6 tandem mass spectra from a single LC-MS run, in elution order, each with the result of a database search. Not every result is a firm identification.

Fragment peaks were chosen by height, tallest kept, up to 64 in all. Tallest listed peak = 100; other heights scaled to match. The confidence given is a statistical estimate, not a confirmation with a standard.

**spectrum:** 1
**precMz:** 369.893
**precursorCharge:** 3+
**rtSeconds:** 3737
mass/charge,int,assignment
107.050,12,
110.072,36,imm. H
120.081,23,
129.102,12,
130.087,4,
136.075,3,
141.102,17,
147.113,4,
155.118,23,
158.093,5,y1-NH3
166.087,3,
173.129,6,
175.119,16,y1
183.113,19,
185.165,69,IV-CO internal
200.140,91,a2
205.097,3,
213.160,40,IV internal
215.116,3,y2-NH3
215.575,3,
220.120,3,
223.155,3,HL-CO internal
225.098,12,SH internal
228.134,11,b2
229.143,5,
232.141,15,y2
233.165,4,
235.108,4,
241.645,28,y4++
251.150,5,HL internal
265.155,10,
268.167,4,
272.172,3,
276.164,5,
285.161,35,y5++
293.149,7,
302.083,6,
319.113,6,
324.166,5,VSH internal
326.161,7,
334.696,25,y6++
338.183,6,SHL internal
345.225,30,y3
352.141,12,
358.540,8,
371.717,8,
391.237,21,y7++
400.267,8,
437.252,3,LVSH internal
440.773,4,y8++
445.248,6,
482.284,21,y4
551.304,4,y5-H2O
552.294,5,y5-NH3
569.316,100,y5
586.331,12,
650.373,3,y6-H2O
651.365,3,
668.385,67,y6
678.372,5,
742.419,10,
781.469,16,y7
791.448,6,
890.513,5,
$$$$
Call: NIVLVSHLGR, probability 90%

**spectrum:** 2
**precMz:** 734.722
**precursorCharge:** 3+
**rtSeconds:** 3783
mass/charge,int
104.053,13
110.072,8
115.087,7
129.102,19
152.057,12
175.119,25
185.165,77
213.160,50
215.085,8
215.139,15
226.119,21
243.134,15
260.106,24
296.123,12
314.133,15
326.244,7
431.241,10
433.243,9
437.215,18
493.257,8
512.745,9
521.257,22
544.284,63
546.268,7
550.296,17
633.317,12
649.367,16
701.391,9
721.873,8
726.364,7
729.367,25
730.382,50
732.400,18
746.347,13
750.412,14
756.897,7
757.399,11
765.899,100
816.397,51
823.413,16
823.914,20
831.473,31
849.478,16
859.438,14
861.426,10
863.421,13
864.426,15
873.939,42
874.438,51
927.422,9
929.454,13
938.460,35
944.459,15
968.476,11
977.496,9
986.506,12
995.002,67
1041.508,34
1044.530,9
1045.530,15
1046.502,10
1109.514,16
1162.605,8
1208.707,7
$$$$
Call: no reliable match

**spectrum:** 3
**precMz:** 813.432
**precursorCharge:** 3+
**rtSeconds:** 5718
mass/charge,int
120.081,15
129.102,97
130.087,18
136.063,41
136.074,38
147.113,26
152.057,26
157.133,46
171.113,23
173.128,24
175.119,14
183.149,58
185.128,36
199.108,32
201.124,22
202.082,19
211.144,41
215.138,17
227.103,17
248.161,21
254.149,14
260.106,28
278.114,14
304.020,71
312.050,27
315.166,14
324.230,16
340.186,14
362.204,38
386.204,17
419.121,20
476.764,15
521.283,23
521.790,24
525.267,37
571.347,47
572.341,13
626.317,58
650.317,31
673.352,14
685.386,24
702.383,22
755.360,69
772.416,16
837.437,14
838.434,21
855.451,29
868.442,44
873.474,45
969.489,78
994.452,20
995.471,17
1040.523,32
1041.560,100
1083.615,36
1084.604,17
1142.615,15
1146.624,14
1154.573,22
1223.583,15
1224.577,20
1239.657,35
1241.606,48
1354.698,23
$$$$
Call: not identified

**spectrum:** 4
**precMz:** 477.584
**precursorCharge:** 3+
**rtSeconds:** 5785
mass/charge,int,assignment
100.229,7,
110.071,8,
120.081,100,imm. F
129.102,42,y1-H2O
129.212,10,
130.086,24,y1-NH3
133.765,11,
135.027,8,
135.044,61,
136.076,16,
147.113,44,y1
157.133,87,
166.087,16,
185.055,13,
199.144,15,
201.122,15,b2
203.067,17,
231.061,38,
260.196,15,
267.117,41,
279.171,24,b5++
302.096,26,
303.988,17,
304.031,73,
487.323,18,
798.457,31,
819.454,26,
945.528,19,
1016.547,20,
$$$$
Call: SIVKESFFNTMK, probability 70%

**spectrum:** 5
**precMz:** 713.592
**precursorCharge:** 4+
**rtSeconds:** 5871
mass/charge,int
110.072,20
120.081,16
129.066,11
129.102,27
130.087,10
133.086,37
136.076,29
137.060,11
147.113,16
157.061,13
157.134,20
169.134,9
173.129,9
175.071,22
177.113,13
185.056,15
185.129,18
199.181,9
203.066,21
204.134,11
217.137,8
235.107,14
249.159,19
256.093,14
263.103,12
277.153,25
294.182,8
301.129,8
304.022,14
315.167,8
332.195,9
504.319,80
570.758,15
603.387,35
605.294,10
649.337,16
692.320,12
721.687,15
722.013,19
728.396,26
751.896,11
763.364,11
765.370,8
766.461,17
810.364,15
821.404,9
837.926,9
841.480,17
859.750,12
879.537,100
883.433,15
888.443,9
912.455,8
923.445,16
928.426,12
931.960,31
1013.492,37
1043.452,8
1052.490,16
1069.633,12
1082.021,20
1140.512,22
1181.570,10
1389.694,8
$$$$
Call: unassigned

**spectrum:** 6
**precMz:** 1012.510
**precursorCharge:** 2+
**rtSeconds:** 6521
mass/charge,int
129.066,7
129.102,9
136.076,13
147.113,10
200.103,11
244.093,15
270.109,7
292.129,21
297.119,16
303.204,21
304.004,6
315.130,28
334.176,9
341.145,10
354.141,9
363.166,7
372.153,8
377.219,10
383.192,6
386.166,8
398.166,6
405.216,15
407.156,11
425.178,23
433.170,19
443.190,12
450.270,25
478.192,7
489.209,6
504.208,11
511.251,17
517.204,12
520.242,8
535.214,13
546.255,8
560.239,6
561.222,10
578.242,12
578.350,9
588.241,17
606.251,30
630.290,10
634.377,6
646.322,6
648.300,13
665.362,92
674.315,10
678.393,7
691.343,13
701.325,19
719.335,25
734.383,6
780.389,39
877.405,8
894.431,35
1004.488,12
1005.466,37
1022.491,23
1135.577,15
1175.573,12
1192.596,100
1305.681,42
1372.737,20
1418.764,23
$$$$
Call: no confident match

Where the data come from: The sample originates from Helicobacter cinaedi CCUG 18818 = ATCC BAA-847. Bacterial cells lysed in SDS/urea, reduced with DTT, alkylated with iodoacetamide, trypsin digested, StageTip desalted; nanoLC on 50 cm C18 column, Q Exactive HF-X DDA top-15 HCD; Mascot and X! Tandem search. Peptides were produced with trypsin as the protease.